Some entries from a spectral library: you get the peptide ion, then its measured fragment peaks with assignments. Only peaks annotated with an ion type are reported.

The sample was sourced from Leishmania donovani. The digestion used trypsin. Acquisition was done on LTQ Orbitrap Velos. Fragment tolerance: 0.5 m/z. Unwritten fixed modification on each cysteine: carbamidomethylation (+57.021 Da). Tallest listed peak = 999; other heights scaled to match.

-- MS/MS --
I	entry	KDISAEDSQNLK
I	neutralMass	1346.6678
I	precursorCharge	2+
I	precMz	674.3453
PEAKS
> 244.13 <210> [b2]
> 357.17 <378> [b3]
> 374.10 <42> [y3]
> 502.40 <79> [y4]
> 589.39 <323> [y5]
> 627.34 <93> [b6-NH3]
> 644.22 <162> [b6]
> 704.32 <304> [y6]
> 741.24 <52> [b7-H2O]
> 759.21 <252> [b7]
> 833.33 <203> [y7]
> 904.44 <204> [y8]
> 991.37 <999> [y9]
> 1086.59 <84> [y10-H2O]
> 1088.54 <373> [b10]
> 1104.78 <458> [y10]
> 1219.54 <123> [y11]
Certainty: very strong

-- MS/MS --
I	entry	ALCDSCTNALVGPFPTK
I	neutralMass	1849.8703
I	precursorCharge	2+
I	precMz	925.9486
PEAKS
> 345.21 <244> [b3 or y3]
> 460.30 <37> [b4]
> 519.31 <31> [a5]
> 589.37 <111> [y5]
> 628.48 <32> [y6-H2O]
> 646.35 <999> [y6]
> 679.29 <44> [a6]
> 707.33 <30> [b6]
> 745.56 <219> [y7]
> 780.36 <48> [a7]
> 790.24 <54> [b7-H2O]
> 858.57 <169> [y8]
> 993.48 <87> [b9]
> 1043.66 <114> [y10]
> 1088.47 <131> [b10-H2O]
> 1106.56 <102> [b10]
> 1187.51 <61> [b11-H2O]
> 1188.59 <133> [b11-NH3]
> 1189.61 <31> [b11-NH3 isotope]
> 1205.55 <440> [b11]
> 1206.60 <34> [b11 isotope]
> 1262.60 <32> [b12]
> 1287.67 <32> [y12-NH3]
> 1304.73 <125> [y12]
> 1305.68 <23> [y12 isotope]
> 1391.74 <151> [y13]
> 1506.70 <397> [y14 or b14]
> 1666.88 <23> [y15]
Certainty: very strong

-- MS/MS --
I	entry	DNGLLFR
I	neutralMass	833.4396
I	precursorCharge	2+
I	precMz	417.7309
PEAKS
> 175.03 <89> [y1]
> 211.98 <69> [b2-H2O]
> 230.03 <158> [b2]
> 269.04 <171> [b3-H2O]
> 287.14 <141> [b3]
> 322.20 <433> [y2]
> 372.21 <133> [a4]
> 382.20 <109> [b4-H2O]
> 383.17 <137> [b4-NH3]
> 435.27 <999> [y3]
> 436.25 <59> [y3 isotope]
> 495.41 <22> [b5-H2O]
> 496.27 <147> [b5-NH3]
> 513.22 <48> [b5]
> 548.41 <198> [y4]
> 605.38 <285> [y5]
> 606.47 <23> [y5 isotope]
> 643.42 <27> [b6-NH3]
Certainty: very strong

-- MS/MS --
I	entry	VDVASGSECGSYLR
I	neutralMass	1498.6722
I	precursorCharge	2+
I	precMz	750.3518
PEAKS
> 215.03 <104> [b2]
> 288.27 <170> [y2]
> 314.25 <321> [b3]
> 357.21 <257> [a4]
> 451.40 <298> [y3]
> 454.31 <394> [b5-H2O]
> 511.35 <247> [b6-H2O]
> 529.20 <308> [b6]
> 538.35 <271> [y4]
> 595.39 <258> [y5]
> 598.38 <126> [b7-H2O]
> 755.50 <109> [y6]
> 884.35 <195> [y7]
> 962.46 <157> [b10]
> 971.47 <422> [y8]
> 1028.60 <565> [y9]
> 1029.46 <111> [y9 isotope]
> 1115.48 <999> [y10]
> 1186.69 <456> [y11]
Certainty: very strong

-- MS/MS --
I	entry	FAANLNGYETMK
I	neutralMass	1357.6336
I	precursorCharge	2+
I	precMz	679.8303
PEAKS
> 219.08 <104> [b2]
> 278.07 <29> [y2]
> 290.17 <50> [b3]
> 379.11 <176> [y3]
> 386.20 <28> [b4-H2O]
> 387.15 <115> [b4-NH3]
> 404.17 <83> [b4]
> 489.33 <57> [a5]
> 490.25 <71> [y4-H2O]
> 500.16 <150> [b5-NH3]
> 508.32 <173> [y4]
> 517.32 <187> [b5]
> 614.29 <99> [b6-NH3]
> 631.33 <111> [b6]
> 653.36 <82> [y5-H2O]
> 710.26 <30> [y6-H2O]
> 728.30 <435> [y6]
> 825.42 <158> [y7-NH3]
> 834.45 <51> [b8-NH3]
> 842.31 <999> [y7]
> 938.42 <63> [y8-NH3]
> 955.48 <358> [y8]
> 1069.43 <342> [y9]
> 1123.54 <128> [y10-NH3]
> 1140.53 <385> [y10]
> 1195.55 <58> [b11-NH3]
> 1211.57 <39> [y11]
Certainty: very strong

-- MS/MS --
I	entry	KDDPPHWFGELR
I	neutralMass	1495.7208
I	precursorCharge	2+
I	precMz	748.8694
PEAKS
> 288.10 <370> [y2]
> 341.19 <55> [b3-H2O]
> 359.07 <239> [b3]
> 474.30 <123> [y4]
> 570.22 <248> [y9²⁺]
> 621.44 <246> [y5]
> 690.31 <59> [b6]
> 807.35 <281> [y6]
> 926.52 <85> [y7-H2O]
> 1041.53 <154> [y8]
> 1063.35 <83> [b9-NH3]
> 1138.63 <999> [y9]
> 1209.51 <107> [b10]
> 1253.52 <124> [y10]
Certainty: very strong